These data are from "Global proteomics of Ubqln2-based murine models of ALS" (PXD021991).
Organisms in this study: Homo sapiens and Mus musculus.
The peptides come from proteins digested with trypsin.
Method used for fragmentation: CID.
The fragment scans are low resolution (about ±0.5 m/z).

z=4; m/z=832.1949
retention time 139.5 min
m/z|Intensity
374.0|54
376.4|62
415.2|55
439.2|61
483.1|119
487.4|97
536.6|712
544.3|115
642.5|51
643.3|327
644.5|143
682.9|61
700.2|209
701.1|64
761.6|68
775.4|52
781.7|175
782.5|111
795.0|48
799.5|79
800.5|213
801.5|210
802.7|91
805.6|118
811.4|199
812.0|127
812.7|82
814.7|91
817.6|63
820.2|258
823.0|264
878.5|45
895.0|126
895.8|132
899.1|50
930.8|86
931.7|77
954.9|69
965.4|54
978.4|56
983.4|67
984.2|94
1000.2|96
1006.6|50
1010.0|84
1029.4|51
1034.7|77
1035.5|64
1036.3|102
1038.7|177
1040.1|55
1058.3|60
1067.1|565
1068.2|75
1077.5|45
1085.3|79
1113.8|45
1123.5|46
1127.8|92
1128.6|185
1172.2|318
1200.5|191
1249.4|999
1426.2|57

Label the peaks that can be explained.
* 439.2 = y8(2+)
* 536.6 = y10(2+)
* 895.8 = y17(2+)
* 930.8 = y18(2+)
* 1010.0 = y20(2+)
* 1038.7 = y21(2+)
* 1067.1 = y22(2+)
* 1123.5 = y23(2+)
* 1172.2 = y24(2+)
* 781.7 = y24(3+)
* 1200.5 = y25(2+)
* 1249.4 = y26(2+)
* 374.0 = b2
* 487.4 = b3
* 544.3 = b4
* 643.3 = b5
* 700.2 = b6
* 983.4 = b9
* 1029.4 = y21-H2O(2+)
* 811.4 = b7-H2O
* 965.4 = b9-H2O
* 701.1 = b6 iso1

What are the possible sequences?
(tmt)-SGLGVGEPGPLGGSAAGESQM(ox)GLPPPPAALRPR
Confidence: near certain, 99%
Competing matches: nothing close

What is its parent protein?
PDZ domain-containing protein GIPC1 (Gipc1, Q9Z0G0, Mus musculus), residues 25 to 57.